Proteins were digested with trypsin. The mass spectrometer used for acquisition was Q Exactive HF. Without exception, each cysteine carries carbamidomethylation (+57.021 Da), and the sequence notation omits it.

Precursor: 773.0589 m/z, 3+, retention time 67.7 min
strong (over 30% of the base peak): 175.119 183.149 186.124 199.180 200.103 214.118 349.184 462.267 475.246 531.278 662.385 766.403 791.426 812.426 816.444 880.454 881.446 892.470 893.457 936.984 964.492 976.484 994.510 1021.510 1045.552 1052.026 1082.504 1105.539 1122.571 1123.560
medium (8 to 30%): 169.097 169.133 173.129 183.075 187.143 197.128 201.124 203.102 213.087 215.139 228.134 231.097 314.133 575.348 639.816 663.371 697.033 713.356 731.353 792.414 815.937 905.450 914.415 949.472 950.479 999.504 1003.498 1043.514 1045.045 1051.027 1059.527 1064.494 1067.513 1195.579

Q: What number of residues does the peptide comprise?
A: A total of 21 residues.

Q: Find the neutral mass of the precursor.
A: That works out to 2316.155 Da: (m/z − 1.00728) × 3.

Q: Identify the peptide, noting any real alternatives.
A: AQLSLSHEDTLTETESIISSR
Confidence: 0.99
Other contenders: -

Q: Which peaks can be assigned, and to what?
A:
173.129 → LS-CO internal
175.119 → y1
183.075 → b2-NH3
187.143 → TL-CO internal
197.128 → TL-H2O internal
200.103 → b2
201.124 → LS internal
203.102 → TE-CO internal
213.087 → TE-H2O internal
215.139 → TL internal
231.097 → TE internal
349.184 → y3
462.267 → y4
575.348 → y5
639.816 → b12-H2O++
662.385 → y6
713.356 → b13++
791.426 → y7
892.470 → y8
950.479 → y17-H2O++
976.484 → b18-NH3++
1003.498 → y9-H2O
1021.510 → y9
1051.027 → y19-NH3++
1059.527 → y19++
1064.494 → b10-H2O
1082.504 → b10
1105.539 → y10-NH3
1122.571 → y10
1123.560 → y20++
1195.579 → b11

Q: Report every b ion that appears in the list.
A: b2, b10, b11 and b13.